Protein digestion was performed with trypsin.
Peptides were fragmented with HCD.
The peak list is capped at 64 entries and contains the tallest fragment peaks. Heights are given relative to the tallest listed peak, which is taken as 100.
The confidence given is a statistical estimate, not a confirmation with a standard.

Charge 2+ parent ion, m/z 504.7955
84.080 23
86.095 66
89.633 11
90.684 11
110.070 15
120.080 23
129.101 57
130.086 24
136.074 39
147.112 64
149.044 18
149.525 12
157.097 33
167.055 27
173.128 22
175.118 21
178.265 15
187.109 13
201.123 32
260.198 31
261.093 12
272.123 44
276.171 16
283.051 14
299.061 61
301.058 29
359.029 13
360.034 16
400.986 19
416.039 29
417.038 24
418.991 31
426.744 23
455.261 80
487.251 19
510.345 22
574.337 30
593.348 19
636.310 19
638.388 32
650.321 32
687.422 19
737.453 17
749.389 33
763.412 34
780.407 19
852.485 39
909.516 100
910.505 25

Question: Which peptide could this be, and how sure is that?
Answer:
1) VGDVQHIIK [almost certain, 99%]

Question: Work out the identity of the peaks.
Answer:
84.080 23 imm(K-NH3)
86.095 66 imm(L/I)
89.633 11 ?
90.684 11 ?
110.070 15 imm(H)
120.080 23 ?
129.101 57 a2+
130.086 24 y1-NH3+
136.074 39 ?
147.112 64 y1+
149.044 18 ?
149.525 12 ?
157.097 33 b2+
167.055 27 ?
173.128 22 ?
175.118 21 ?
178.265 15 ?
187.109 13 ?
201.123 32 ?
260.198 31 y2+
261.093 12 ?
272.123 44 b3+
276.171 16 ?
283.051 14 ?
299.061 61 ?
301.058 29 ?
359.029 13 ?
360.034 16 ?
400.986 19 ?
416.039 29 ?
417.038 24 ?
418.991 31 ?
426.744 23 y7++
455.261 80 y8++
487.251 19 ?
510.345 22 y4+
574.337 30 ?
593.348 19 ?
636.310 19 b6+
638.388 32 y5+
650.321 32 ?
687.422 19 ?
737.453 17 y6+
749.389 33 b7+
763.412 34 ?
780.407 19 ?
852.485 39 y7+
909.516 100 y8+
910.505 25 ?

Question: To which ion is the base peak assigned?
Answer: m/z 909.516, ion y8+, the last 8 residues (GDVQHIIK), charge 1+.

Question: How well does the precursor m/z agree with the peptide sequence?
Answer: theoretical_mz=504.7955; error=+0.1 ppm.

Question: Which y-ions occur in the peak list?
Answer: y1, y2, y4, y5, y6, y7 and y8.

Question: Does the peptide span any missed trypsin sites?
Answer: None.